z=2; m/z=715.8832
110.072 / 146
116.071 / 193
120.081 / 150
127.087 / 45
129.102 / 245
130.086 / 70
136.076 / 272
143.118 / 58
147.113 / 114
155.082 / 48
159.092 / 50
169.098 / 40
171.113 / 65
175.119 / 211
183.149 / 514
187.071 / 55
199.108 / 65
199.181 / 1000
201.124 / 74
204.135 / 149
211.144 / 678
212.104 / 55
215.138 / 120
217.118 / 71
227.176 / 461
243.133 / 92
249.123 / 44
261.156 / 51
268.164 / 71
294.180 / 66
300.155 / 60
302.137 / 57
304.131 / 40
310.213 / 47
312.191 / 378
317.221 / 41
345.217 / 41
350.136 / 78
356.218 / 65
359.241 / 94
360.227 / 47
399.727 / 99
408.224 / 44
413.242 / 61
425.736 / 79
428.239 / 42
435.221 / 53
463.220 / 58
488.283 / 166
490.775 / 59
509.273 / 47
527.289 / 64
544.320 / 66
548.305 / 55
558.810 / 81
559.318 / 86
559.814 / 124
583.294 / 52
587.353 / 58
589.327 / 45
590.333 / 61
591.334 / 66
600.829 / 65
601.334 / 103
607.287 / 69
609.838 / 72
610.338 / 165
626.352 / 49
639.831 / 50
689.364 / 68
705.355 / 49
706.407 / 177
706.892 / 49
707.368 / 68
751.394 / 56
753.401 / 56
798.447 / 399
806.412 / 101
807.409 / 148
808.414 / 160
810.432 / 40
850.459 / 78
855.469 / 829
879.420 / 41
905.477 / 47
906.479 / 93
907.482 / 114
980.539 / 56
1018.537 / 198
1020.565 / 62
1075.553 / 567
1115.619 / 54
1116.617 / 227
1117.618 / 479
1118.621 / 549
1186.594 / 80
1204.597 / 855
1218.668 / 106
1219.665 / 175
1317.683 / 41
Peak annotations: 136.076 (imm. Y); 175.119 (y1); 199.181 (a2); 227.176 (b2); 300.155 (internal IEG); 350.136 (internal EGY); 356.218 (b3); 359.241 (y3); 399.727 (y7^2+); 413.242 (b4); 428.239 (y8^2+); 463.220 (internal IEGY); 488.283 (y4); 587.353 (y5); 707.368 (prec-NH3^2+); 798.447 (y7); 855.469 (y8); 1018.537 (y9); 1075.553 (y10); 1186.594 (y11-H2O); 1204.597 (y11); 1317.683 (y12)
ID: IIEGYGPNVEAIR
Match confidence: 0.99
Chemical formula: C64H103N17O20; Monoisotopic mass: 1429.7565 Da; Precursor mass error: -3.3 ppm; Bond coverage: 10 of 12; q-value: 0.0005; Protein match: Single-stranded-DNA-specific exonuclease RecJ (recJ, A0ABX6ECC9); Neutral mass: 1429.752 Da; Residues whose order the peaks leave open: P7-N8, A11-I12

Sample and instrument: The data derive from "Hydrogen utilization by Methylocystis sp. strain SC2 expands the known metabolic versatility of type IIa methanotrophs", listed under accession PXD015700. Organism of origin: Methylocystis hydrogenophila. Recorded for this sample: strain: SC2; material: cells. The digest was prepared with trypsin. Spectrometer: Q Exactive.